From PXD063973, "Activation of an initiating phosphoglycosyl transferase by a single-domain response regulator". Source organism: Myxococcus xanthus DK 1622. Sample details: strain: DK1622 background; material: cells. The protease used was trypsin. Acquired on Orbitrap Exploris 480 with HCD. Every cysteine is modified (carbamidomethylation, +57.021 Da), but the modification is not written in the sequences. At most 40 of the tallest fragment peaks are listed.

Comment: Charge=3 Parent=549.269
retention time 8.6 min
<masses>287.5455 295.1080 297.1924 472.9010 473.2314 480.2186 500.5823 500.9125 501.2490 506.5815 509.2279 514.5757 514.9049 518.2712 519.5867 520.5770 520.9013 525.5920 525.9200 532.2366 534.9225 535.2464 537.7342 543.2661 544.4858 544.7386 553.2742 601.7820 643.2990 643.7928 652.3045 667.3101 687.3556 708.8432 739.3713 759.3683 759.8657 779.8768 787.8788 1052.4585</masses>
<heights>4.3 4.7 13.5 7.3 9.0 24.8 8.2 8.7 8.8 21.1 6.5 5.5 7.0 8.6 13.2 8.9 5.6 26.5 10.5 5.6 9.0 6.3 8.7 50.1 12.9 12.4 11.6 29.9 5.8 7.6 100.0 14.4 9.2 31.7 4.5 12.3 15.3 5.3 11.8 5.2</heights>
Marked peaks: no assignments
Candidate sequences: unassigned
Measured neutral mass: 1644.785 Da